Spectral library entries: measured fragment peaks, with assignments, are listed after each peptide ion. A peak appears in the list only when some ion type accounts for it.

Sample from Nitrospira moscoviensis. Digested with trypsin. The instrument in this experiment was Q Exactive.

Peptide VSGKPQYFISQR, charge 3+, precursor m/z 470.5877
- 120.080 <35> <imm(F)>
- 136.075 <24> <imm(Y)>
- 159.112 <25> <a_2>
- 175.118 <27> <y_1>
- 186.123 <40> <GK internal>
- 187.107 <11> <b_2>
- 226.117 <36> <b_3-H2O>
- 273.153 <10> <SGK internal>
- 389.178 <9> <PQY internal>
- 390.209 <30> <y_3>
- 503.291 <23> <y_4>
- 511.258 <7> <y_8-NH3(2+)>
- 519.771 <25> <y_8(2+)>
- 583.815 <8> <y_9(2+)>
- 650.361 <24> <y_5>
- 813.420 <43> <y_6>
- 941.478 <17> <y_7>
- 1038.531 <100> <y_8>
Estimated probability: 99%